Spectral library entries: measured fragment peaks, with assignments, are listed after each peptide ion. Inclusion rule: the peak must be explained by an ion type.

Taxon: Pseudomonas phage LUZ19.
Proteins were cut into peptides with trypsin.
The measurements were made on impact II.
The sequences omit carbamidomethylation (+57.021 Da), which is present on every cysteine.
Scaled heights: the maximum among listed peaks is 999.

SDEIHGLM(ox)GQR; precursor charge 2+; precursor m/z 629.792
<peak mz="175.115" i="166"/> y1
<peak mz="203.064" i="167"/> b2
<peak mz="303.174" i="614"/> y2
<peak mz="332.106" i="790"/> b3
<peak mz="360.197" i="155"/> y3
<peak mz="375.701" i="315"/> y7-CH4SO++
<peak mz="407.701" i="818"/> y7++
<peak mz="432.242" i="107"/> y8-CH4SO++
<peak mz="464.242" i="145"/> y8++
<peak mz="519.758" i="105"/> y9-H2O++
<peak mz="520.247" i="125"/> y9-NH3++
<peak mz="554.254" i="196"/> a5
<peak mz="582.248" i="204"/> b5
<peak mz="597.794" i="999"/> p-CH4SO++
<peak mz="613.342" i="590"/> y6-CH4SO
<peak mz="620.312" i="161"/> y5
<peak mz="639.269" i="145"/> b6
<peak mz="677.336" i="702"/> y6
<peak mz="750.395" i="526"/> y7-CH4SO
<peak mz="814.395" i="494"/> y7
Match probability: 99%

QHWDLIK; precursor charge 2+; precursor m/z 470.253
<peak mz="248.110" i="199"/> b2-H2O
<peak mz="249.094" i="479"/> b2-NH3
<peak mz="260.194" i="163"/> y2
<peak mz="266.121" i="107"/> b2
<peak mz="275.605" i="39"/> b4-NH3++
<peak mz="302.109" i="178"/> internal WD
<peak mz="324.144" i="44"/> internal HW
<peak mz="373.280" i="103"/> y3
<peak mz="406.224" i="170"/> y6++
<peak mz="415.195" i="258"/> internal WDL
<peak mz="434.196" i="46"/> b3-H2O
<peak mz="435.178" i="120"/> b3-NH3
<peak mz="439.170" i="60"/> internal HWD
<peak mz="452.204" i="77"/> b3
<peak mz="461.244" i="800"/> p-H2O++
<peak mz="488.305" i="154"/> y4
<peak mz="549.218" i="283"/> b4-H2O
<peak mz="550.203" i="999"/> b4-NH3
<peak mz="552.254" i="149"/> internal HWDL
<peak mz="567.228" i="114"/> b4
<peak mz="662.296" i="598"/> b5-H2O
<peak mz="674.384" i="320"/> y5
<peak mz="680.309" i="169"/> b5
<peak mz="775.390" i="96"/> b6-H2O
<peak mz="811.442" i="45"/> y6
Match probability: 99%

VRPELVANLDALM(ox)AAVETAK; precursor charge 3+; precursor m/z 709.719
<peak mz="319.196" i="134"/> y3
<peak mz="343.160" i="72"/> internal NLD
<peak mz="383.233" i="115"/> b7++
<peak mz="414.195" i="147"/> internal ANLD
<peak mz="418.712" i="171"/> y8++
<peak mz="440.254" i="386"/> b8++
<peak mz="448.238" i="263"/> y4
<peak mz="475.253" i="333"/> y9++
<peak mz="496.796" i="284"/> b9++
<peak mz="510.771" i="167"/> y10++
<peak mz="545.797" i="76"/> b10-NH3++
<peak mz="547.306" i="245"/> y5
<peak mz="554.310" i="651"/> b10++
<peak mz="568.287" i="56"/> y11++
<peak mz="581.316" i="114"/> b11-NH3++
<peak mz="589.828" i="506"/> b11++
<peak mz="595.354" i="164"/> b5
<peak mz="618.343" i="443"/> y6
<peak mz="624.828" i="104"/> y12++
<peak mz="637.363" i="102"/> b12-H2O++
<peak mz="646.370" i="166"/> b12++
<peak mz="688.387" i="172"/> p-CH4SO+++
<peak mz="689.380" i="790"/> y7
<peak mz="694.423" i="385"/> b6
<peak mz="703.714" i="105"/> p-H2O+++
<peak mz="719.887" i="253"/> b13++
<peak mz="755.407" i="157"/> b14++
<peak mz="765.458" i="293"/> b7
<peak mz="772.413" i="95"/> y8-CH4SO
<peak mz="790.927" i="104"/> b15++
<peak mz="836.416" i="999"/> y8
<peak mz="879.502" i="570"/> b8
<peak mz="949.498" i="317"/> y9
<peak mz="992.585" i="138"/> b9
<peak mz="1020.535" i="248"/> y10
<peak mz="1107.613" i="138"/> b10
<peak mz="1135.567" i="302"/> y11
<peak mz="1178.650" i="304"/> b11
<peak mz="1291.732" i="58"/> b12
Match probability: 99%

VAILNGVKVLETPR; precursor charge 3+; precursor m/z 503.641
<peak mz="255.143" i="102"/> y2-NH3
<peak mz="271.137" i="85"/> internal NGV
<peak mz="284.192" i="97"/> b3
<peak mz="341.218" i="95"/> internal ILN
<peak mz="373.216" i="221"/> y3
<peak mz="384.221" i="61"/> internal LNGV
<peak mz="398.236" i="66"/> internal ILNG
<peak mz="421.757" i="131"/> y7++
<peak mz="471.294" i="57"/> y8++
<peak mz="499.801" i="167"/> y9++
<peak mz="548.308" i="99"/> y10-NH3++
<peak mz="556.822" i="784"/> y10++
<peak mz="604.358" i="60"/> y11-H2O++
<peak mz="604.852" i="127"/> y11-NH3++
<peak mz="613.365" i="988"/> y11++
<peak mz="615.344" i="579"/> y5
<peak mz="660.900" i="79"/> y12-H2O++
<peak mz="669.906" i="927"/> y12++
<peak mz="705.424" i="999"/> y13++
<peak mz="714.412" i="600"/> y6
<peak mz="842.507" i="500"/> y7
<peak mz="941.581" i="56"/> y8
<peak mz="998.595" i="178"/> y9
<peak mz="1112.637" i="231"/> y10
Match probability: 99%